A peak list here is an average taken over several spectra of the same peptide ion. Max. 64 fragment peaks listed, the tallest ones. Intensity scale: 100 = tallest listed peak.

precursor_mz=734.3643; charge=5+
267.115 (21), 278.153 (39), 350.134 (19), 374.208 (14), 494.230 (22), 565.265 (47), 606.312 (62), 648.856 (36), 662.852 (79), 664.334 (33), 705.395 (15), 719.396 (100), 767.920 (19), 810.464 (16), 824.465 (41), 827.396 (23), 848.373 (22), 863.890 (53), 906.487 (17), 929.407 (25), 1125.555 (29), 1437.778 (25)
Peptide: DAYLIGRDHLGIIPLYMGYDEHGQLYVASEMK [strong]
Mods: none | Calculated monoisotopic mass: 3666.7851 Da | Share of listed intensity explained: 83% | Organism: Escherichia coli
Peak identities: y2 278.153, b3 350.134, internal PLY 374.208, y4 494.230, y5 565.265, b11^2+ 606.312, b12^2+ 662.852, y6 664.334, b13^2+ 719.396, b14^2+ 767.920, b15^2+ 824.465, y7 827.396, y15^2+ 863.890, y16^2+ 929.407, y10 1125.555, b13 1437.778

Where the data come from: The biological source of the sample is Escherichia coli. Fragmentation | HCD.